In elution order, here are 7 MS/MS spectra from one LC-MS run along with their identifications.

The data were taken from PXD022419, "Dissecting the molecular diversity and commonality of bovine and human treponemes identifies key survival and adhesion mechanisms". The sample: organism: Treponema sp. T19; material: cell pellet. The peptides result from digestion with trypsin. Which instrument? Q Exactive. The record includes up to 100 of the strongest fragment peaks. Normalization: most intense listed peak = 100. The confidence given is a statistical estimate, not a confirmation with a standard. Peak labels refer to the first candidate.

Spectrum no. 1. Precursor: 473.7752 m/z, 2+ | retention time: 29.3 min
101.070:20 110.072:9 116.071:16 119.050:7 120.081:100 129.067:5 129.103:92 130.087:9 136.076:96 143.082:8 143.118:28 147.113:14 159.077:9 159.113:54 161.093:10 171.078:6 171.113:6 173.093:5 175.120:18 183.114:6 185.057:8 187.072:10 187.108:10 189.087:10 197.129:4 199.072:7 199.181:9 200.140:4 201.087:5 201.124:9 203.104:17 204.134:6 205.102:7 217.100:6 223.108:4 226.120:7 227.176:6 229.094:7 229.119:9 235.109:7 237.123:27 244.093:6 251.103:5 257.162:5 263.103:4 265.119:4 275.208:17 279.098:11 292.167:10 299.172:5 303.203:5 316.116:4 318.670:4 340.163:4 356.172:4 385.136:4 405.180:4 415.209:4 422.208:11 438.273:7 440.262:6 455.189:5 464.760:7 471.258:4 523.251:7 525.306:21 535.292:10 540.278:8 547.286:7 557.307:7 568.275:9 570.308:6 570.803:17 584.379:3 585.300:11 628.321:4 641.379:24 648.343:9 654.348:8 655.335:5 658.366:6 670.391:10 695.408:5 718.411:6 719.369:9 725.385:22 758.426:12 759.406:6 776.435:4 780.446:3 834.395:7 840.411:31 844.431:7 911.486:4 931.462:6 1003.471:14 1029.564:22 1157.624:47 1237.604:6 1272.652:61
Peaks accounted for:
| m/z | ion |
|---|---|
| 129.103 | y1-H2O |
| 130.087 | y1-NH3 |
| 143.118 | a2 |
| 147.113 | y1 |
| 171.113 | b2 |
| 257.162 | y2-H2O |
| 299.172 | b3 |
| 405.180 | y3-NH3 |
| 422.208 | y3 |
| 535.292 | y4 |
| 584.379 | y5-CH4SO |
| 759.406 | y6-NH3 |
| 776.435 | y6 |
Match: AVQLIM(+15.99)QK
Match probability: 90%
Modifications: oxidation on M6
Theoretical neutral mass: 945.5317 Da
Protein match: dTDP-glucose 4,6-dehydratase (HMPREF9195_00264, A0AA87NRH7)
Location: 247-254
Order not shown by the fragments: A1-V2, M6-Q7
Likely interfering peptide: FDQTMRPAAQVR/3 at m/z 473.91, with y1 175.120, b2 263.103, y6 641.379, y9 1029.564, y10 1157.624, y11 1272.652

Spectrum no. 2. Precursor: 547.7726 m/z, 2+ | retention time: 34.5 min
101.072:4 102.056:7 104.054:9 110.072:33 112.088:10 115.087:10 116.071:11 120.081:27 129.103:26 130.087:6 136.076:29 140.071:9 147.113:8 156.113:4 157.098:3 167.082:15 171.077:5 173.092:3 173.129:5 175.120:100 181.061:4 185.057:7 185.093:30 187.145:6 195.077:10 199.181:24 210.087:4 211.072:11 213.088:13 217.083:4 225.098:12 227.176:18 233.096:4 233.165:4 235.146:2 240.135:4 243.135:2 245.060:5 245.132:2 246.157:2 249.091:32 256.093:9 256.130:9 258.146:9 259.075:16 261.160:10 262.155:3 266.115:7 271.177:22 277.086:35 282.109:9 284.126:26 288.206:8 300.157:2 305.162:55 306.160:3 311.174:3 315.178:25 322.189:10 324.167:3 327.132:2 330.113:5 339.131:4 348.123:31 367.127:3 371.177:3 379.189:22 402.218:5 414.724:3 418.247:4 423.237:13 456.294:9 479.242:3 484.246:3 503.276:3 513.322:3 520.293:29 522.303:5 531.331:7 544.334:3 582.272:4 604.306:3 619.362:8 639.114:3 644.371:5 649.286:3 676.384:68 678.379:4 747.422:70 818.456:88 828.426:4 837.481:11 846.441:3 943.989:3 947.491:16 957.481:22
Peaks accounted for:
| m/z | ion |
|---|---|
| 102.056 | Imm-E |
| 104.054 | Imm-M |
| 112.088 | Imm-R-NH3 |
| 129.103 | internal GV-CO |
| 157.098 | internal GV |
| 175.120 | y1 |
| 213.088 | b2-CH4SO |
| 233.096 | internal TM |
| 240.135 | internal GVT-H2O |
| 245.132 | internal MI |
| 249.091 | a2 |
| 258.146 | internal GVT |
| 259.075 | b2-H2O |
| 271.177 | y2-NH3 |
| 277.086 | b2 |
| 284.126 | b3-CH4SO |
| 288.206 | y2 |
| 330.113 | b3-H2O |
| 348.123 | b3 |
| 402.218 | y3-NH3 |
| 520.293 | y4 |
| 619.362 | y5 |
| 676.384 | y6 |
| 747.422 | y7 |
| 818.456 | y8 |
Match: M(+15.99)EAAGVTMIR
Match probability: 99%
Modifications: oxidation on M1
Theoretical neutral mass: 1093.5260 Da
Protein match: Uncharacterized protein (HMPREF9195_02133, A0AA87NP62)
Location: 1-10
Order not shown by the fragments: M1-E2, T7-M8

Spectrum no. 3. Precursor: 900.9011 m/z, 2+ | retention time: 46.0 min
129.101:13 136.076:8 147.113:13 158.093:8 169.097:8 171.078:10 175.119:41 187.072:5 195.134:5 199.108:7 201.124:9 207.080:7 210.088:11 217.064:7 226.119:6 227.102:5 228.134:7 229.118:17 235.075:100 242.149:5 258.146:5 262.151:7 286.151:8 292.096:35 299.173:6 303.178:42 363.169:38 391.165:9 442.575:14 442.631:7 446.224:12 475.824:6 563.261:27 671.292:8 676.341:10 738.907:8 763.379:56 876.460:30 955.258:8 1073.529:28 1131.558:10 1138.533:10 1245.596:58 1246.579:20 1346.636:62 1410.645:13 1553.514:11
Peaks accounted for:
| m/z | ion |
|---|---|
| 158.093 | y1-NH3 |
| 171.078 | b2-CH4SO |
| 175.119 | y1 |
| 201.124 | internal VT |
| 207.080 | a2 |
| 217.064 | b2-H2O |
| 235.075 | b2 |
| 258.146 | internal GVT |
| 286.151 | y2-NH3 |
| 292.096 | b3 |
| 303.178 | y2 |
| 363.169 | a4 |
| 391.165 | b4 |
| 563.261 | y4 |
| 676.341 | y5 |
| 763.379 | y6 |
| 876.460 | y7 |
| 1245.596 | y11-CH4SO |
| 1346.636 | y12-CH4SO |
| 1410.645 | y12 |
Match: M(+15.99)SGVTGDNM(+15.99)LSLMEQR
Match probability: 99%
Modifications: oxidation on M1 and oxidation on M9
Theoretical neutral mass: 1799.7852 Da
Protein match: Small ribosomal subunit protein uS4 (rpsD, A0AA87NLE2)
Location: 81-96
Order not shown by the fragments: M1-S2, T5-M9, M13-E14

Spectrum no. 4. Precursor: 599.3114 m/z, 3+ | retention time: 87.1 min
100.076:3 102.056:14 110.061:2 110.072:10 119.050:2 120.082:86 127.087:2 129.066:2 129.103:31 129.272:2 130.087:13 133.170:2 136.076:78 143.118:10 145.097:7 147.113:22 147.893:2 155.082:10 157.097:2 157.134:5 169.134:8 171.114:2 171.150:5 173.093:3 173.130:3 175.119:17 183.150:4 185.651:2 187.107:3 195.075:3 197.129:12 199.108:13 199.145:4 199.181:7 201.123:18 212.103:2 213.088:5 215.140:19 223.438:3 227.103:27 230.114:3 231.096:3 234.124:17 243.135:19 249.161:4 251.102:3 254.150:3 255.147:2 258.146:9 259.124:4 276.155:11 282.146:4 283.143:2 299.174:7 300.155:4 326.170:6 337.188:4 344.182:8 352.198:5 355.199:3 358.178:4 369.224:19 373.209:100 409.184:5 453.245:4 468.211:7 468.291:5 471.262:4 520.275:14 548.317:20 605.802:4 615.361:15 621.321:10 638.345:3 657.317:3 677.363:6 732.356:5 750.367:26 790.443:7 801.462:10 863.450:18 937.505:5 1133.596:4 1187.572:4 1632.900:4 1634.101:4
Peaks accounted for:
| m/z | ion |
|---|---|
| 102.056 | Imm-E |
| 120.082 | Imm-F |
| 129.103 | y1-H2O |
| 130.087 | y1-NH3 |
| 136.076 | Imm-Y |
| 143.118 | internal GL-CO |
| 145.097 | a2 |
| 147.113 | y1 |
| 155.082 | b2-H2O |
| 171.114 | internal GL |
| 173.093 | b2 |
| 187.107 | y3^2 |
| 199.108 | internal PE-CO |
| 212.103 | internal TQ-H2O |
| 213.088 | internal ET-H2O |
| 215.140 | internal IE-CO |
| 227.103 | internal PE |
| 230.114 | internal TQ |
| 231.096 | internal ET |
| 243.135 | internal IE |
| 258.146 | y2-H2O |
| 259.124 | y2-NH3 |
| 276.155 | y2 |
| 283.143 | b3-H2O |
| 299.174 | internal QGL |
| 300.155 | internal LAD |
| 326.170 | internal IET-H2O |
| 344.182 | internal IET |
| 355.199 | y3-H2O |
| 358.178 | b4 |
| 373.209 | y3 |
| 453.245 | b5-H2O |
| 471.262 | b5 |
| 520.275 | y4 |
| 621.321 | y5 |
| 657.317 | b7 |
| 732.356 | y6-H2O |
| 750.367 | y6 |
| 863.450 | y7 |
Match: ATQGLADYIIETFPEK
Match probability: 99%
Modifications: none
Theoretical neutral mass: 1794.9040 Da
Protein match: Phosphoglucomutase (HMPREF9195_01812, A0AA87NTH3)
Location: 72-87
Order not shown by the fragments: A1-T2, Q3-G4, A6-D7, Y8-I9
Likely interfering peptide: NFFIEPYIR/2 at m/z 599.82, with y1 175.119, b3 409.184, y4 548.317, y5 677.363, y6 790.443

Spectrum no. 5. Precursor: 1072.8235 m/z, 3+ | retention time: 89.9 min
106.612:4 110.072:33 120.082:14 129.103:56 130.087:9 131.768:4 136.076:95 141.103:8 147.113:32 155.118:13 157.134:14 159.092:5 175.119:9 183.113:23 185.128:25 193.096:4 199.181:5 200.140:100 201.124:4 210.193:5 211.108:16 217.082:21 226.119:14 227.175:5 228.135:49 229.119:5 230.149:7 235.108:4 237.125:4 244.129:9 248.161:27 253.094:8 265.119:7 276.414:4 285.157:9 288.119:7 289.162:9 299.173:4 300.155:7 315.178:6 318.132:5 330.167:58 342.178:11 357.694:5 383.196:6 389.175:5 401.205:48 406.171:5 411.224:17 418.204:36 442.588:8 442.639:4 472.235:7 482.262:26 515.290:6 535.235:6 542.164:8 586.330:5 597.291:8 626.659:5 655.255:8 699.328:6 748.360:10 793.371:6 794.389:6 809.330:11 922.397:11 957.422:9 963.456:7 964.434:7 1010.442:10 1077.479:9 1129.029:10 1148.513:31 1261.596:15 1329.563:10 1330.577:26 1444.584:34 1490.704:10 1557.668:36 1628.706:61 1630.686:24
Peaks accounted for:
| m/z | ion |
|---|---|
| 110.072 | Imm-H |
| 129.103 | y1-H2O |
| 130.087 | y1-NH3 |
| 136.076 | Imm-Y |
| 147.113 | y1 |
| 200.140 | a2 |
| 211.108 | b2-NH3 |
| 228.135 | b2 |
| 230.149 | y2-H2O |
| 248.161 | y2 |
| 285.157 | b3 |
| 288.119 | internal TDA |
| 300.155 | internal LAD |
| 318.132 | internal TTD |
| 342.178 | b4 |
| 411.224 | y3 |
| 482.262 | y4 |
| 542.164 | internal C(+57.02)EHD |
| 597.291 | y5 |
| 1077.479 | y9 |
| 1148.513 | y10 |
| 1261.596 | y11 |
Match: NLGGYGADKVYYC(+57.02)EHDLLADYTTDAYTK
Match probability: 90%
Modifications: carbamidomethylation on C13
Theoretical neutral mass: 3215.4394 Da
Protein match: Electron transfer flavoprotein subunit alpha (HMPREF9195_00090, A0AA87NNY1)
Location: 63-90
Order not shown by the fragments: N1-L2, Y5-L17, D20-T23

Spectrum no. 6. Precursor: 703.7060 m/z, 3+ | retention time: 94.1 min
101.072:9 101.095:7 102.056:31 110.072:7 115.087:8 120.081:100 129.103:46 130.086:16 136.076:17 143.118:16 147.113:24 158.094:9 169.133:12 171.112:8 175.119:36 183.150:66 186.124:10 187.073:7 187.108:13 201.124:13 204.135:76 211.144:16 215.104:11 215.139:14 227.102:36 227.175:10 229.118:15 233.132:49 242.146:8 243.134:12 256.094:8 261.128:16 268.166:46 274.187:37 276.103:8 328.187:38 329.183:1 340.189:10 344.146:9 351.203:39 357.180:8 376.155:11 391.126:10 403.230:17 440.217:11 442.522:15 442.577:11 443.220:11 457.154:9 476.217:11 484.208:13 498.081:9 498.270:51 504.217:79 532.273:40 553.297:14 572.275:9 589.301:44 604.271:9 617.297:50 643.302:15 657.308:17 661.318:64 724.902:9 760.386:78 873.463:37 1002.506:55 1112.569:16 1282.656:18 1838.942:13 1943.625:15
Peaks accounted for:
| m/z | ion |
|---|---|
| 120.081 | Imm-F |
| 129.103 | y1-H2O |
| 130.086 | y1-NH3 |
| 147.113 | y1 |
| 186.124 | y2-H2O |
| 187.108 | y2-NH3 |
| 204.135 | y2 |
| 233.132 | a2 |
| 261.128 | b2 |
| 268.166 | internal GIP |
| 329.183 | internal GLGT |
| 344.146 | internal DDL |
| 351.203 | y3 |
| 357.180 | internal IDAG |
| 376.155 | b3 |
| 440.217 | b5-CH4SO |
| 476.217 | a5 |
| 498.270 | y4 |
| 504.217 | b5 |
| 553.297 | b6-CH4SO |
| 589.301 | a6 |
| 617.297 | b6 |
| 1112.569 | y10 |
| 1282.656 | y12 |
Match: M(+15.99)IDAGIPIGLGTDDLLFFGK
Match probability: 99%
Modifications: oxidation on M1
Theoretical neutral mass: 2108.0864 Da
Protein match: Adenosine deaminase domain-containing protein (HMPREF9195_00683, A0AA87NSR2)
Location: 253-272
Order not shown by the fragments: M1-I2, A4-G5, P7-I8, G9-L10, G11-L16
Likely interfering peptide: VDLVDDPELIELVEEEVR/3 at m/z 704.37, with y1 175.119, b2 215.104, y2 274.187, b3 328.187, y3 403.230, y4 532.273, b6 657.308, y5 661.318, y6 760.386, y7 873.463, y8 1002.506

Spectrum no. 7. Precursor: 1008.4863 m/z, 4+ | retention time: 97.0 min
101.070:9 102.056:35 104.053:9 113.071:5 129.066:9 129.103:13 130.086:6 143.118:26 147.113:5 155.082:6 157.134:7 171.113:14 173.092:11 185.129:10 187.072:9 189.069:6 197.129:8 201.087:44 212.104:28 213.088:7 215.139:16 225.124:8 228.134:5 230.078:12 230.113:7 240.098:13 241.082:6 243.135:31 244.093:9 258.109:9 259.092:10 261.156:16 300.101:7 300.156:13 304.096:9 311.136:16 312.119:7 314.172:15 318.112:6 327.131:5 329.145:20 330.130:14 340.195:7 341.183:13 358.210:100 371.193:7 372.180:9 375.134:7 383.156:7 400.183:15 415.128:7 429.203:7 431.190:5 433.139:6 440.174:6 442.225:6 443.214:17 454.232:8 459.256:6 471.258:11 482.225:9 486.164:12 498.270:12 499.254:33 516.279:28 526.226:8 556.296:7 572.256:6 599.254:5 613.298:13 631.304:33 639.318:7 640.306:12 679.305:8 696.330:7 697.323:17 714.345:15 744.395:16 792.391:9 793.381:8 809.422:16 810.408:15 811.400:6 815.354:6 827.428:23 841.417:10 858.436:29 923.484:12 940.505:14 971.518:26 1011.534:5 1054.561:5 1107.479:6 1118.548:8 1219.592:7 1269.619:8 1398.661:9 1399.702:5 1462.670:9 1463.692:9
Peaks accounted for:
| m/z | ion |
|---|---|
| 101.070 | Imm-Q |
| 102.056 | Imm-E |
| 104.053 | Imm-M |
| 129.103 | y1-H2O |
| 130.086 | y1-NH3 |
| 143.118 | a2 |
| 147.113 | y1 |
| 157.134 | internal IA-CO |
| 171.113 | b2 |
| 173.092 | internal AE-CO |
| 185.129 | internal IA |
| 187.072 | internal EG |
| 189.069 | internal GM |
| 197.129 | internal TI-H2O |
| 201.087 | internal AE |
| 212.104 | internal PN |
| 215.139 | internal TI |
| 225.124 | internal EL-H2O |
| 228.134 | internal LN |
| 230.078 | internal DN |
| 230.113 | internal QT |
| 240.098 | internal EQ-H2O |
| 241.082 | internal EE-H2O |
| 243.135 | internal EL |
| 244.093 | internal DQ |
| 258.109 | internal EQ |
| 259.092 | internal EE |
| 261.156 | y2 |
| 300.101 | internal EGM-H2O |
| 300.156 | internal LEG |
| 304.096 | internal GMD |
| 312.119 | internal AEE-H2O |
| 314.172 | internal IAE |
| 318.112 | internal EGM |
| 329.145 | internal VDN |
| 330.130 | internal AEE |
| 341.183 | y3-NH3 |
| 358.210 | y3 |
| 371.193 | internal LEQ |
| 372.180 | internal EEL |
| 375.134 | internal GMDA |
| 383.156 | b4-NH3 |
| 400.183 | b4 |
| 433.139 | internal EGMD |
| 442.225 | y4-NH3 |
| 443.214 | internal IAEE |
| 459.256 | y4 |
| 471.258 | a5 |
| 482.225 | b5-NH3 |
| 498.270 | y5-H2O |
| 499.254 | b5 |
| 516.279 | y5 |
| 613.298 | b6 |
| 631.304 | y6 |
| 696.330 | b7-H2O |
| 697.323 | b7-NH3 |
| 714.345 | b7 |
| 744.395 | y7 |
| 809.422 | b8-H2O |
| 810.408 | b8-NH3 |
| 827.428 | b8 |
| 841.417 | y8-NH3 |
| 858.436 | y8 |
| 923.484 | b9-NH3 |
| 940.505 | b9 |
| 971.518 | y9 |
| 1011.534 | b10 |
| 1054.561 | y10-CH4SO |
| 1118.548 | y10 |
| 1219.592 | y11 |
| 1269.619 | b12 |
| 1462.670 | y13 |
Match: AVDNVNTIIAEELEGMDALEQAEIDQTM(+15.99)LNLDGTPNK
Match probability: 98%
Modifications: oxidation on M28
Theoretical neutral mass: 4029.9035 Da
Protein match: Enolase (eno, A0AA87NK67)
Location: 67-103
Order not shown by the fragments: A1-V2, D3-N4, L13-I24, D25-Q26